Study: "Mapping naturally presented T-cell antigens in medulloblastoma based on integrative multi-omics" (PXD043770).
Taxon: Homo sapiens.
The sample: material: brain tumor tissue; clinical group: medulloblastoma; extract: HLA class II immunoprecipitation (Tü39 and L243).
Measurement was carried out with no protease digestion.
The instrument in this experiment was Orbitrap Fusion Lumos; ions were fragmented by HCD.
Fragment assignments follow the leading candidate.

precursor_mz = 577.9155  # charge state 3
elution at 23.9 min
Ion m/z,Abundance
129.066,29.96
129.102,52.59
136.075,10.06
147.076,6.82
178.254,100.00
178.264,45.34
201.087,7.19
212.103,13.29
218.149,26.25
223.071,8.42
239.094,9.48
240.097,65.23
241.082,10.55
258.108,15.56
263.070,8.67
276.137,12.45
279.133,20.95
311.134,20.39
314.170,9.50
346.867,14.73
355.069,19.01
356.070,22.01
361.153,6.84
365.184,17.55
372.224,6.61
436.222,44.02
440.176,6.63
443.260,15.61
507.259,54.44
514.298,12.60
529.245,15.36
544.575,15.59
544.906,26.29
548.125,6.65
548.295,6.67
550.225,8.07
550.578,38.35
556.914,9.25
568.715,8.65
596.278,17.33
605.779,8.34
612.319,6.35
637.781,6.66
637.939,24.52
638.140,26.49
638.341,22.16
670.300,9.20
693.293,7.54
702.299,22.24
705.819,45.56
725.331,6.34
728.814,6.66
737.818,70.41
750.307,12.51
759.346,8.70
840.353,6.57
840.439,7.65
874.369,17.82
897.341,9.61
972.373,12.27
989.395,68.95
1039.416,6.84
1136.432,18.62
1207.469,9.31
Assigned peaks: imm(Y) (136.08) | y2 (218.15) | b2-H2O (240.10) | b2-NH3 (241.08) | b2 (258.11) | b3-H2O (311.13) | MASA internal (361.15) | y3 (365.18) | y4-CH4SO (372.22) | y4 (436.22) | b4-H2O (440.18) | RYDD internal (550.23) | b5-H2O (596.28) | y11-CH4SO++ (605.78) | y11++ (637.78) | y12-CH4SO++ (670.30) | y12-H2O++ (693.29) | y12++ (702.30) | y13-CH4SO++ (705.82) | y7 (725.33) | y13-H2O++ (728.81) | y13++ (737.82) | b6-H2O (759.35) | y8 (840.35) | b7-H2O (874.37) | b8-H2O (989.40)
Suggested sequence: EQAERYDDMASAM[+15.9949]KA (likely); else EQAERYDDM[+15.9949]ASAMKA (long shot)
Positional isomers that this scan does not fully resolve.
Taxon: Homo sapiens